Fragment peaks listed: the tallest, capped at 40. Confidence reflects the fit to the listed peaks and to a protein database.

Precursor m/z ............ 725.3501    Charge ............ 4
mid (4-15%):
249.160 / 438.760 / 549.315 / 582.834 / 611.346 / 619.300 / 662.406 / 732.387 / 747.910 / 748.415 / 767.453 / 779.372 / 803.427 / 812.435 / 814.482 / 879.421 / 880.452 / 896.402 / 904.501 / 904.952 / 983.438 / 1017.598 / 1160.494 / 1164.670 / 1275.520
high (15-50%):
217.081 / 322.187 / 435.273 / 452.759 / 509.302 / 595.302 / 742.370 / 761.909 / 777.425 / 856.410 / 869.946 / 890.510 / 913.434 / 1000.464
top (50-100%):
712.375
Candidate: ILRQQQHLFGSN[Deamidated]VTDC[Carbamidomethyl]SGNFC[Carbamidomethyl]LFR
Est. probability: 0.99
Mods: deamidation on N12, carbamidomethylation on C16 and carbamidomethylation on C21
Chemical formula: C125H192N38O38S2
Error: +0.4 ppm
Intensity explained: 75%
Backbone bonds with an ion: 16 of 23
Protein's organism: Homo sapiens
Order taken from the database: I1-Q6, S11-N12, F23-R24
Peak assignments: 217.08: int TD | 322.19: y2 | 435.27: y3 | 452.76: b7^2+ | 509.30: b8^2+ | 582.83: b9^2+ | 595.30: y4 | 611.35: b10^2+ | 712.38: b12^2+ | 742.37: y5 | 761.91: b13^2+ | 767.45: b6 | 803.43: b14-H2O^2+ | 812.44: b14^2+ | 856.41: y6 | 869.95: b15^2+ | 896.40: y7-NH3 | 913.43: y7 | 983.44: y8-NH3 | 1000.46: y8 | 1017.60: b8 | 1160.49: y9 | 1164.67: b9 | 1275.52: y10

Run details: Species of origin: Homo sapiens. Proteins were cut into peptides with trypsin. Spectra were acquired by HCD fragmentation.